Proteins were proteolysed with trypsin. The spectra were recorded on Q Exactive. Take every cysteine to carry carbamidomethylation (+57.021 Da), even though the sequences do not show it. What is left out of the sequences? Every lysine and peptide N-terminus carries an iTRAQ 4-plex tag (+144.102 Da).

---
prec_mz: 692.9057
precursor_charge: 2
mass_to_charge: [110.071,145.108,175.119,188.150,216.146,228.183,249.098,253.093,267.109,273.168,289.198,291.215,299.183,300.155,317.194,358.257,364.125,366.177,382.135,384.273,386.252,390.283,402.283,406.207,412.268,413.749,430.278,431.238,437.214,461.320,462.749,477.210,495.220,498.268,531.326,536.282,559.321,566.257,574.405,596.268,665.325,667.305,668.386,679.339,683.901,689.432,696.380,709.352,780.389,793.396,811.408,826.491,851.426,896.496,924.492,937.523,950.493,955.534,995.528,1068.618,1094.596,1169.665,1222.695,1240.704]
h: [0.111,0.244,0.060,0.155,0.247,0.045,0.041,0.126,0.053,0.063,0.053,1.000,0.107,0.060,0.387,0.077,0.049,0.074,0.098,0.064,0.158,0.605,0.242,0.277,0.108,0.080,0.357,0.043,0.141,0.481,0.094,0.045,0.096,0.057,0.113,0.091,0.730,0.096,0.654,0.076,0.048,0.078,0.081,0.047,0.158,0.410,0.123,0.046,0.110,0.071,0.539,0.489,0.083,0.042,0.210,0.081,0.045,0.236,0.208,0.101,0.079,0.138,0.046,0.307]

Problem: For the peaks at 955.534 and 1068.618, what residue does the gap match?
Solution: With a residue mass of 113.084, leucine or isoleucine (L/I) matches the gap of 113.084.

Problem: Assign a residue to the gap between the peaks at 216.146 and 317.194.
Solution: Spacing 101.048 -> threonine (T), residue mass 101.048.

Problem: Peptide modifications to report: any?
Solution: Modifications to report: none.

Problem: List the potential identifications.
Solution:
#1 ATLEHDLAVK, near certain

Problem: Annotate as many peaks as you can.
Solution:
- imm H, 110.071
- tag ion, 145.108
- a1, 188.150
- b1, 216.146
- EH-H2O internal, 249.098
- HD internal, 253.093
- EH internal, 267.109
- a2, 289.198
- y1, 291.215
- b2-H2O, 299.183
- DLA internal, 300.155
- b2, 317.194
- EHD-H2O internal, 364.125
- HDL internal, 366.177
- EHD internal, 382.135
- y2, 390.283
- a3, 402.283
- b6++, 406.207
- b3-H2O, 412.268
- y6++, 413.749
- b3, 430.278
- HDLA internal, 437.214
- y3, 461.320
- b7++, 462.749
- LEHD internal, 495.220
- b8++, 498.268
- a4, 531.326
- b4, 559.321
- y4, 574.405
- a5, 668.386
- p-H2O++, 683.901
- y5, 689.432
- b5, 696.380
- b6-H2O, 793.396
- b6, 811.408
- y6, 826.491
- a7, 896.496
- b7, 924.492
- y7-H2O, 937.523
- y7, 955.534
- b8, 995.528
- y8, 1068.618
- b9, 1094.596
- y9, 1169.665